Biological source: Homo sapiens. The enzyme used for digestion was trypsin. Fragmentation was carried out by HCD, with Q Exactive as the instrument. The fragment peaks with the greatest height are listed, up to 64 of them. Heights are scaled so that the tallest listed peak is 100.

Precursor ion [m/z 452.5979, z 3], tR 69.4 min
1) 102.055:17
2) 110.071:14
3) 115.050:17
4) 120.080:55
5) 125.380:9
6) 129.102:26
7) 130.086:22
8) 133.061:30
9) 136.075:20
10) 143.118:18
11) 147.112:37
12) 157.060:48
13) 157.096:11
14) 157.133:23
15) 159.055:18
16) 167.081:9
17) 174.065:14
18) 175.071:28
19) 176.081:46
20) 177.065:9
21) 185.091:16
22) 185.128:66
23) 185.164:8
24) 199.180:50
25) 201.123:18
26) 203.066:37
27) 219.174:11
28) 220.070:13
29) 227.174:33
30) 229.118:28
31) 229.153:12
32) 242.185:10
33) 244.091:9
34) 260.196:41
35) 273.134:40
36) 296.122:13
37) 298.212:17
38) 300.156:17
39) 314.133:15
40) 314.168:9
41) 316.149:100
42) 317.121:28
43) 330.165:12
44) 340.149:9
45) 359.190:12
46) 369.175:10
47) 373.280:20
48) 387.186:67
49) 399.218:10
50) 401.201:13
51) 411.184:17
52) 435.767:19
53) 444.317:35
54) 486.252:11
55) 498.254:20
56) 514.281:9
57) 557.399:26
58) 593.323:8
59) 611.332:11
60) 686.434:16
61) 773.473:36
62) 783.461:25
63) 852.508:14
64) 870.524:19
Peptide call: SDLAVPSELALLK
Conf.: 0.99
Molecular formula: C61H106N14O20; Explained intensity: 47%; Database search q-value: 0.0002; Taxon: Homo sapiens; Precursor neutral mass: 1354.772 Da
Peak assignments: [(147.112, "y1"), (260.196, "y2"), (373.280, "y3"), (444.317, "y4"), (557.399, "y5"), (773.473, "y7"), (870.524, "y8"), (435.767, "y8 2+"), (203.066, "b2"), (316.149, "b3"), (387.186, "b4"), (486.252, "b5"), (129.102, "y1-H2O"), (130.086, "y1-NH3"), (242.185, "y2-H2O"), (852.508, "y8-H2O"), (369.175, "b4-H2O"), (175.071, "a2"), (359.190, "a4"), (296.122, "internal PSE-H2O"), (298.212, "internal LAL"), (300.156, "internal DLA"), (314.133, "internal PSE"), (314.168, "internal ELA"), (330.165, "internal SEL"), (401.201, "internal SELA"), (498.254, "internal PSELA"), (102.055, "imm. E")]